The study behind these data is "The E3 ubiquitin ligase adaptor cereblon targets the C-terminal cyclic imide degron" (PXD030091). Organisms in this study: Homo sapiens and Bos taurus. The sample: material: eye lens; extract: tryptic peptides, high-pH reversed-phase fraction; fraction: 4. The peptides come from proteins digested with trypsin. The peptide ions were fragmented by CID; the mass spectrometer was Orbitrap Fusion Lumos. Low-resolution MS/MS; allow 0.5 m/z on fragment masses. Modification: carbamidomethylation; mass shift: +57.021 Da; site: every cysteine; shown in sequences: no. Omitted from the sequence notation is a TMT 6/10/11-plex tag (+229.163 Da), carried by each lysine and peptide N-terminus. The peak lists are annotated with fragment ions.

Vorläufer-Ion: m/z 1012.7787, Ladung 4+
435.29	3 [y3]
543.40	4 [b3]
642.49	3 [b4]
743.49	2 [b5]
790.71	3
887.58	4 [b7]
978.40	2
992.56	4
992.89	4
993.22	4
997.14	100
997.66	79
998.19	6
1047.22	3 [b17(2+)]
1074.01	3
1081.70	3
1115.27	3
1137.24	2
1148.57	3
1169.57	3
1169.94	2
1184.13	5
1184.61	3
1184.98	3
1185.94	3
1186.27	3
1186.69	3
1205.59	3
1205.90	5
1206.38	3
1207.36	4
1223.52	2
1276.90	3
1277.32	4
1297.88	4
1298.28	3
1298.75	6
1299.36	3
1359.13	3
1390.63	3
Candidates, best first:
* SIIVTSGPWVAFEQSNFRGEM[Oxidation]FVLEKGEYPR (prob. 85%)
Modified residues: oxidation on M21 | Formula: C180[13C]8H285N43[15N]2O52S | Calculated monoisotopic mass: 4047.0970 Da | Intensity explained: 6% | Bonds covered: 6 of 30 | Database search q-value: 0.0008 | Source protein: Beta-crystallin B1 (CRYBB1, P07318) | Protein positions: 94-124 | Measured neutral mass: 4047.086 Da